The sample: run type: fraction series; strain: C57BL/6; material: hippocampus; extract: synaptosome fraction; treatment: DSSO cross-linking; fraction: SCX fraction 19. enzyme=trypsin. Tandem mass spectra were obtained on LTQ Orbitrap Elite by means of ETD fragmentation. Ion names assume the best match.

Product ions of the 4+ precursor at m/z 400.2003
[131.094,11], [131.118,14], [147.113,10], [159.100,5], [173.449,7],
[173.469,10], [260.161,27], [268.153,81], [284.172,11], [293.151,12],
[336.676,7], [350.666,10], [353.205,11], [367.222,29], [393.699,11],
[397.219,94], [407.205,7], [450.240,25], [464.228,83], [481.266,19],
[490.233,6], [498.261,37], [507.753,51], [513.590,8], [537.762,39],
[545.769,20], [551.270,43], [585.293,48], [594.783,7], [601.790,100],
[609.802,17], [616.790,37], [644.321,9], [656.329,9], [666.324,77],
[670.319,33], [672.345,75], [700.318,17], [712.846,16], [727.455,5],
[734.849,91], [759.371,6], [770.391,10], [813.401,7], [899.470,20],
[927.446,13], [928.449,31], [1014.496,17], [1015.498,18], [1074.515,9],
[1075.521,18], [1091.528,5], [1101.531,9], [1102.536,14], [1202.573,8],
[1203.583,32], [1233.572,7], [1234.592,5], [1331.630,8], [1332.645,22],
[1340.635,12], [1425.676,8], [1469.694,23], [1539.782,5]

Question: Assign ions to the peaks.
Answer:
- z1, 131.094
- c1, 131.118
- y1, 147.113
- c2, 260.161
- z2, 268.153
- y2, 284.172
- z5++, 293.151
- c5++, 336.676
- z6++, 350.666
- z3, 367.222
- c6++, 393.699
- c3, 397.219
- z7++, 407.205
- c7++, 450.240
- z8++, 464.228
- c12+++, 490.233
- z4, 498.261
- c8++, 507.753
- z9++, 537.762
- c9++, 551.270
- z5, 585.293
- z10++, 601.790
- c10++, 616.790
- c11++, 666.324
- z11++, 670.319
- c5, 672.345
- z6, 700.318
- c12++, 734.849
- z7, 813.401
- c7, 899.470
- z8, 927.446
- z8+H, 928.449
- c8, 1014.496
- c8 M+1, 1015.498
- z9, 1074.515
- z9+H, 1075.521
- c9, 1101.531
- z10, 1202.573
- z10+H, 1203.583
- c11, 1331.630
- z11+H, 1340.635

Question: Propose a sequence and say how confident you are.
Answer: LEHQFNIDSMVHK (0.99)